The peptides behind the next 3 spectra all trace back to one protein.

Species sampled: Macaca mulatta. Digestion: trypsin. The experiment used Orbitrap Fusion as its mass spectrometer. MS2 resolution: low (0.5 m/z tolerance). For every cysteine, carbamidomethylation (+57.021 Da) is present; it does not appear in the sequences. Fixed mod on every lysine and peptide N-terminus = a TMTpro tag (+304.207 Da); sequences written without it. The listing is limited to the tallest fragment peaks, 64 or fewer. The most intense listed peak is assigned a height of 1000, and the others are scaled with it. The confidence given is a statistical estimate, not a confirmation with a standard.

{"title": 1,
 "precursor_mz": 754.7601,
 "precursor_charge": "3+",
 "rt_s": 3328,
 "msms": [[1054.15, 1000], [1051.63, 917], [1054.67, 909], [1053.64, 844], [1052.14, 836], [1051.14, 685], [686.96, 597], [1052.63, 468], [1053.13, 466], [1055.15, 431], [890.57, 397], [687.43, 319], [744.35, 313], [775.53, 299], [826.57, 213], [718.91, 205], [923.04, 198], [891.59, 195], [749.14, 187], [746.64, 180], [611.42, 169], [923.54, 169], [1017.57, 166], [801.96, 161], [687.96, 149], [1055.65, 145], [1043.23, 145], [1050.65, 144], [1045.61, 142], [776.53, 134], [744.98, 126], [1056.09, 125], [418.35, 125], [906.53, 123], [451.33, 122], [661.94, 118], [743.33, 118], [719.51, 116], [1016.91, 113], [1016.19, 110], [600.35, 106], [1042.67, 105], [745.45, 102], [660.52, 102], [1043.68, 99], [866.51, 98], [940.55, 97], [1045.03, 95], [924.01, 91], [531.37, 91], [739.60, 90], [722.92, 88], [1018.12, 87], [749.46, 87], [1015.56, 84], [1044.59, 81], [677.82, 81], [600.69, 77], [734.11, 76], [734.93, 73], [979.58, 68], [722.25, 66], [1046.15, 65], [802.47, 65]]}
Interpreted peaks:
451.33	y1+ +K
611.42	y2+ +C
739.60	y3+ +Q
940.55	y5+ +NS
686.96	y6++ +K
744.35	y7++ +D
801.96	y8++ +D
866.51	y9++ +E
923.04	y10++ +I
418.35	b1+ +L
531.37	b2+ +I
660.52	b3+ +E
775.53	b4+ +D
890.57	b5+ +D
661.94	b6++ +K
718.91	b7++ +N
906.53	b10++ +SQC
826.57	y4+ or b9++
749.14	precursor-H2O+++
776.53	b4+ M+1
891.59	b5+ M+1
Top candidate: LIEDDKNSQCK, very strong

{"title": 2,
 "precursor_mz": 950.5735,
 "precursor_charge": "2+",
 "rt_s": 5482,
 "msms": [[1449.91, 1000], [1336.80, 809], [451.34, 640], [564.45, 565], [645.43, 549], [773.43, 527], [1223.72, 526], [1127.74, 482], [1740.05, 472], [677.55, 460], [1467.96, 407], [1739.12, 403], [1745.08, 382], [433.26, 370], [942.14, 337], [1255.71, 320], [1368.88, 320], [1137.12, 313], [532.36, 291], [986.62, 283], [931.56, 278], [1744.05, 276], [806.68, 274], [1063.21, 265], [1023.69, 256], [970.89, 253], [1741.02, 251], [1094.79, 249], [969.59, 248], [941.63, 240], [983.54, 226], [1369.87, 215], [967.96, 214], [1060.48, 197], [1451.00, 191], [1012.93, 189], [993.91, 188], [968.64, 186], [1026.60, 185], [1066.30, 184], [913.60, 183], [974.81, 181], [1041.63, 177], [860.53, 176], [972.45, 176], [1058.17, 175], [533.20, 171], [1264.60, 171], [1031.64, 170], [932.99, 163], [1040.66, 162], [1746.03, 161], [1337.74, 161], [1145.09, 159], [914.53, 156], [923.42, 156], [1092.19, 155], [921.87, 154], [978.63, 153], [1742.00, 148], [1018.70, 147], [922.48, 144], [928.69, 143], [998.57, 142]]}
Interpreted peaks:
451.34	y1+ +K
564.45	y2+ +I
677.55	y3+ +I
806.68	y4+ +E
969.59	y5+ +Y
1040.66	y6+ +A
1127.74	y7+ +S
1255.71	y8+ +Q
1368.88	y9+ +I
1467.96	y10+ +V
433.26	b1+ +Q
532.36	b2+ +V
645.43	b3+ +I
773.43	b4+ +Q
860.53	b5+ +S
931.56	b6+ +A
1094.79	b7+ +Y
1223.72	b8+ +E
1336.80	b9+ +I
1449.91	b10+ +I
1023.69	y6-NH3+
913.60	b6-H2O+
941.63	precursor-H2O++
1337.74	b9+ M+1
1369.87	y9+ M+1
1451.00	b10+ M+1
Top candidate: QVIQSAYEIIK, very strong

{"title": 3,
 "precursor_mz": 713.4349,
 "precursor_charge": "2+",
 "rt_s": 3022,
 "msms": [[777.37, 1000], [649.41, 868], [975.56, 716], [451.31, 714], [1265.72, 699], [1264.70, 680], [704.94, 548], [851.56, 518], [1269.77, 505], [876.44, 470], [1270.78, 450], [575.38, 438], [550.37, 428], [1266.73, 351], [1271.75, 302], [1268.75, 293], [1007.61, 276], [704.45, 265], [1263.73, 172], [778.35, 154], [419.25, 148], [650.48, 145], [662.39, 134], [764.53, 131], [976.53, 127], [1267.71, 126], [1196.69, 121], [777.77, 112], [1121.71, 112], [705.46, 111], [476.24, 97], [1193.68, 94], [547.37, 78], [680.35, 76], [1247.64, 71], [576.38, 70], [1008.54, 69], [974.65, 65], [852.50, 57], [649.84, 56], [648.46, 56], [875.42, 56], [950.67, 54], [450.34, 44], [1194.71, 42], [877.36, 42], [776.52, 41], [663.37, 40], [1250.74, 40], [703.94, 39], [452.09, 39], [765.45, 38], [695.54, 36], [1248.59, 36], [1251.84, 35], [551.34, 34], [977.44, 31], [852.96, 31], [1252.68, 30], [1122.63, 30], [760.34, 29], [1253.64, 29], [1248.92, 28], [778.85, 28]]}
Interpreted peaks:
451.31	y1+ +K
550.37	y2+ +V
649.41	y3+ +V
764.53	y4+ +D
851.56	y5+ +S
950.67	y6+ +V
1007.61	y7+ +G
419.25	b1+ +N
476.24	b2+ +G
575.38	b3+ +V
662.39	b4+ +S
777.37	b5+ +D
876.44	b6+ +V
975.56	b7+ +V
760.34	b5-NH3+
547.37	a3+
704.45	precursor-H2O++
551.34	y2+ M+1
576.38	b3+ M+1
663.37	b4+ M+1
765.45	y4+ M+1
852.50	y5+ M+1
877.36	b6+ M+1
976.53	b7+ M+1
1008.54	y7+ M+1
Top candidate: NGVSDVVK, very strong

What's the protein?
L-lactate dehydrogenase (LDHC, F6R1L3).

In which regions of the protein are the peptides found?
LIEDDKNSQCK (30-40), QVIQSAYEIIK (251-261), NGVSDVVK (316-323).

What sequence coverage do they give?
They account for 30 of the protein's 343 residues (9%).